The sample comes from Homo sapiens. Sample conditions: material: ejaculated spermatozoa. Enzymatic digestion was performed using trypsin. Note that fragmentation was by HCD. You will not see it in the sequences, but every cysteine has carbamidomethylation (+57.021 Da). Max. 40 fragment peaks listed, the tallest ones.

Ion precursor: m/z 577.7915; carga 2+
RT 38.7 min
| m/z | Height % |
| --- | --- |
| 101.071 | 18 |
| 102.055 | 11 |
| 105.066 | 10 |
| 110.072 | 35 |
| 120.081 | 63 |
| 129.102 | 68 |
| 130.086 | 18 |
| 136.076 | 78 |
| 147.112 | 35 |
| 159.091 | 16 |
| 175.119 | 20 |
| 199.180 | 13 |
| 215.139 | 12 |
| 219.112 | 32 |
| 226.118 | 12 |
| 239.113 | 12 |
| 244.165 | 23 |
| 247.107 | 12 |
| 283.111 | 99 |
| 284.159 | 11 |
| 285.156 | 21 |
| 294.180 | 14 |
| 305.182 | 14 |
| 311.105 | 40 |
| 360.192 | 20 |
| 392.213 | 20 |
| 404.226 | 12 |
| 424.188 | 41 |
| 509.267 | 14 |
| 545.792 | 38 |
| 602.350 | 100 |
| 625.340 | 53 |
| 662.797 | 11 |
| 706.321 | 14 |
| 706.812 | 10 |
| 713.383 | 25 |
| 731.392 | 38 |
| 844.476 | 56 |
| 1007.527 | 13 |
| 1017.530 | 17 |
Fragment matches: immonium E (102.055) | y1-H2O (129.102) | y1-NH3 (130.086) | immonium Y (136.076) | y1 (147.112) | b2-CH4SO (247.107) | a2 (283.111) | y3 (305.182) | b2 (311.105) | b3-CH4SO (360.192) | y4 (392.213) | b3 (424.188) | precursor-CH4SO^2 (545.792) | y6 (602.350) | y7-H2O (713.383) | y7 (731.392) | y8 (844.476)
Rank 1: M[Oxidation]YLEPLSSAK - 0.99
Modifications: oxidation on M1
Formula: C51H83N11O17S
Calculated mass: 1153.5689 Da
Intensity explained: 61%
Cleavages seen: 6 of 9
From protein: Sperm-associated microtubule inner protein 5 (SPMIP5, Q8WW14)
Residues: 221-230
Taxon: Homo sapiens
Order not shown by the fragments: M1-Y2, P5-L6, S8-A9